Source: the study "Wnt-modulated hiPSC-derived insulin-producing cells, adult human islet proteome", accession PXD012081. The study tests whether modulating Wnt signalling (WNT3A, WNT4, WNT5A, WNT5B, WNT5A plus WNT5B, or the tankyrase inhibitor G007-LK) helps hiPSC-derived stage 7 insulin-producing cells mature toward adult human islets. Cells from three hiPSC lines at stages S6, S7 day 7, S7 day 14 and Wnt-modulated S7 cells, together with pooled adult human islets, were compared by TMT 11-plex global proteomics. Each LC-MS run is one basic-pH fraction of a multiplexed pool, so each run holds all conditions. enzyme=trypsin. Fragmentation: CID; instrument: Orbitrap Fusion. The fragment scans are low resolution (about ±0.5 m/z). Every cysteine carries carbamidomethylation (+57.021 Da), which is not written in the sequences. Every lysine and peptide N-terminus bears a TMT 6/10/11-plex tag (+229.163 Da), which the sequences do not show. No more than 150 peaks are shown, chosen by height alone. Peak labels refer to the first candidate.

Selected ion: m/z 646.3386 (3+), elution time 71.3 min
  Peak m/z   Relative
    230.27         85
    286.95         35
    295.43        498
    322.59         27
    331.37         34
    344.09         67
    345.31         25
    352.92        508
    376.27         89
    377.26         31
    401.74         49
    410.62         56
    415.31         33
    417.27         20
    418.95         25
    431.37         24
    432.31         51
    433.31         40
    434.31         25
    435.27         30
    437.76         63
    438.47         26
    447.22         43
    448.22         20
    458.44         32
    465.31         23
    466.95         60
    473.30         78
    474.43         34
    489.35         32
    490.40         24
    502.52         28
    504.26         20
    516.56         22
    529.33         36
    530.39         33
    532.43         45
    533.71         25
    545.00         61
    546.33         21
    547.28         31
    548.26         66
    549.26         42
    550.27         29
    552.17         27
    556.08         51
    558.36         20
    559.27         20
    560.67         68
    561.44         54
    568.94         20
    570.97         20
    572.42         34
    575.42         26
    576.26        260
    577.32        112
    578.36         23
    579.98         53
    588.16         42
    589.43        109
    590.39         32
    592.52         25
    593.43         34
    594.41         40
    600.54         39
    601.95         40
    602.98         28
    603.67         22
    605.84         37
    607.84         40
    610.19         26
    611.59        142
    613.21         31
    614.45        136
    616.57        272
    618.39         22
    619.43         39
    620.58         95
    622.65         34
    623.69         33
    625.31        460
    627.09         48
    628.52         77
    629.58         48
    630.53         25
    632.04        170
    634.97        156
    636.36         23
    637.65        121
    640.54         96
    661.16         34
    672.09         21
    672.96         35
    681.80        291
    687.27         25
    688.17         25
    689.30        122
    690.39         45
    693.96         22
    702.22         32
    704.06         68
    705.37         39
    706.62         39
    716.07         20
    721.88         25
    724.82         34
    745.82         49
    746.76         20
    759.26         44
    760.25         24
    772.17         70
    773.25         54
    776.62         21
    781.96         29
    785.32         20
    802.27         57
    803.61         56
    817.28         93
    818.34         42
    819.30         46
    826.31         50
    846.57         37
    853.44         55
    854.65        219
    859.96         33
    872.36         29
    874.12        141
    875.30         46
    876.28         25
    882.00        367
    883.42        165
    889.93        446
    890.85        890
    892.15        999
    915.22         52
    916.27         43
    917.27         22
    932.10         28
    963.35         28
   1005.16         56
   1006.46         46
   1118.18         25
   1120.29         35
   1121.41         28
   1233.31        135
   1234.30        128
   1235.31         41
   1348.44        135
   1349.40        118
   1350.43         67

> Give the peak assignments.
ion	m/z
y3 +KGR	589.43
y3 2+	295.43
y4 2+ +D	352.92
y5 +D	819.30
y9 2+	625.31
y10 2+ +I	681.80
b2 +GC	447.22
b3 +E	576.26
b4 +I	689.30
b5 +Q	817.28
b9	1233.31
b10 +D	1348.44
b12 2+ +KG	882.00
parent-H2O 3+	640.54
b3 isotope	577.32
y3 isotope	590.39
b4 isotope	690.39
b5 isotope	818.34
b9 isotope	1234.30
b10 isotope	1349.40

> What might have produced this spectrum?
1) GCEIQGMLDDKGR (confident)

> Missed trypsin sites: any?
Missed cleavages: 1; C-terminal to K11.

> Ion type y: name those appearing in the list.
y3, y4, y5, y9 and y10.

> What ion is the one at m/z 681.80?
The peak at m/z 681.80 belongs to y10 2+, i.e. the last 10 residues (IQGMLDDKGR), charge 2+.

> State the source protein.
RNA helicase aquarius (AQR, O60306), residues 594 to 606.